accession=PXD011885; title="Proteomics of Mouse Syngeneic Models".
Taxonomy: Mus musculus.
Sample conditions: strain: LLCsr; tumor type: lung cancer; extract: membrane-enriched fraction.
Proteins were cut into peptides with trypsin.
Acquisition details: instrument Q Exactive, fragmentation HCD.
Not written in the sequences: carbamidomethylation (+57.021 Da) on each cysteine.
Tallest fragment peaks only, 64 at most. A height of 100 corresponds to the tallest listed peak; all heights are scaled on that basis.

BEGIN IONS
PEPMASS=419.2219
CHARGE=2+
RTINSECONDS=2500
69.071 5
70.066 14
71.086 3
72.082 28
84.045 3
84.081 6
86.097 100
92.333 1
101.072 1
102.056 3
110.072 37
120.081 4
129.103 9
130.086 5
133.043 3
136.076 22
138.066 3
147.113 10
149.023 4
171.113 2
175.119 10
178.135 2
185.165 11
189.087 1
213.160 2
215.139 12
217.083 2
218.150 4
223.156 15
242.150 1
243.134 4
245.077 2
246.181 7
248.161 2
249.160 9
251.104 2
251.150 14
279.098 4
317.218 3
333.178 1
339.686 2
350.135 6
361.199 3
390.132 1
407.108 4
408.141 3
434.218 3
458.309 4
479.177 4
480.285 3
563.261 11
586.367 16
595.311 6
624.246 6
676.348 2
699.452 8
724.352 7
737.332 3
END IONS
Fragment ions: 147.113 y1 +K, 246.181 y2 +V, 317.218 y3 +A, 480.285 y4 +Y, 595.311 y5 +D, 724.352 y6 +E, 243.134 b2 +IE, 129.103 y1-H2O, 130.086 y1-NH3, 215.139 a2, 171.113 internal-AV, 217.083 internal-ED-CO, 245.077 internal-ED, 251.104 internal-DY-CO, 279.098 internal-DY, 350.135 internal-DYA, 390.132 internal-EDY-H2O, 408.141 internal-EDY, 479.177 internal-EDYA, 72.082 imm(V), 84.045 imm(E-H2O), 84.081 imm(K-NH3), 86.097 imm(L/I), 102.056 imm(E), 136.076 imm(Y)
Sequences that fit:
#1 IEDYAVK | 99%
PTMs: none | Elemental formula: C38H60N8O13 | Calculated mass: 836.4280 Da | Mass error: +1.5 ppm | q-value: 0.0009 | Species: Mus musculus | Neutral mass: 836.429 Da